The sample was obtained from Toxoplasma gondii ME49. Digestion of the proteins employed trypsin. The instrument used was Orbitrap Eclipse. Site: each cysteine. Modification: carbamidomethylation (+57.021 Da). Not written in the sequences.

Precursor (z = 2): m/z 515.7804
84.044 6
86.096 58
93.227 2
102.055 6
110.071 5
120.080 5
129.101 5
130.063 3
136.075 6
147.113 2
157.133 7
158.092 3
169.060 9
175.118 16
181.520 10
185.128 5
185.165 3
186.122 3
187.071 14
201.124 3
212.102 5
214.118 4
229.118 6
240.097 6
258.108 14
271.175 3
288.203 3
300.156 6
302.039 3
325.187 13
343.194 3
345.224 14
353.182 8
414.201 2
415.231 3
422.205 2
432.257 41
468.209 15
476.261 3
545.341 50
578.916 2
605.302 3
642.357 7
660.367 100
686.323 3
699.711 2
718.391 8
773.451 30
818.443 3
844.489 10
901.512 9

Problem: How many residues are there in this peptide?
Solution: Peptide length = 8 residues.

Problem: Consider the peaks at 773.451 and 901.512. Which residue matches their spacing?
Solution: The observed gap, 128.061, agrees with the residue mass of glutamine (Q), 128.059.

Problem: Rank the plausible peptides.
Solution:
1) EQLEVEKR: 99%

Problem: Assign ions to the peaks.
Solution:
- 84.044: immonium E-H2O
- 86.096: immonium L/I
- 102.055: a1
- 158.092: y1-NH3
- 175.118: y1
- 201.124: internal EV-CO
- 229.118: internal EV
- 240.097: b2-H2O
- 258.108: b2
- 343.194: a3
- 353.182: b3-H2O
- 415.231: y3-NH3
- 432.257: y3
- 642.357: y5-H2O
- 660.367: y5
- 773.451: y6
- 901.512: y7

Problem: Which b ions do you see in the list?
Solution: b2.

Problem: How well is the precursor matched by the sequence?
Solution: Theory gives m/z 515.7800; the error is then +0.8 ppm.

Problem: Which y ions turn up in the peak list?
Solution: y1, y3, y5, y6 and y7.

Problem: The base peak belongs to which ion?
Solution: m/z 660.367 is identified as y5, representing the last 5 residues (EVEKR), charge 1+.